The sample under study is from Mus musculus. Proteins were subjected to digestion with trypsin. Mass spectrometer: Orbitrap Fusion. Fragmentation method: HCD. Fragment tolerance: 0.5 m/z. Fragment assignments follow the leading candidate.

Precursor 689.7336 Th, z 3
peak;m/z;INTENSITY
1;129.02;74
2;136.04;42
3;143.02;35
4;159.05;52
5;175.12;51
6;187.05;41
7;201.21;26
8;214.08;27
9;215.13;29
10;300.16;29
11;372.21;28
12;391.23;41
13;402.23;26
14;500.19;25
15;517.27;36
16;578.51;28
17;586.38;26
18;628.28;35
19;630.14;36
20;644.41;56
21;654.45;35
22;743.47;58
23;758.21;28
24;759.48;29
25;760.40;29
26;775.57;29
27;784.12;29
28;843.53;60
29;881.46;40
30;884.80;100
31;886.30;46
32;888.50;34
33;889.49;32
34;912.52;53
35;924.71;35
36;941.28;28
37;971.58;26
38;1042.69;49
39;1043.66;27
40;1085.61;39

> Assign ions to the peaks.
ion	m/z
y1 +R	175.12
y3 +IN	402.23
y5 +NK	644.41
y6 +V	743.47
y6(2+)	372.21
y8 +EV	971.58
y9 +A	1042.69
y10(2+) +I	578.51
y15(2+)	884.80
y16(2+) +I	941.28
b2 +DA	187.05
b3 +I	300.16
b4(2+) +E	215.13
b8	912.52
a2	159.05
y9 M+1	1043.66

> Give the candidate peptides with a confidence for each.
DAIEEKIIIAEVVNKINR
Conf.: 0.99

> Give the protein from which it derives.
Unconventional myosin-Ib (Myo1b, P46735), residues 952 to 969.

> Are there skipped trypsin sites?
2, located after K6 and K15.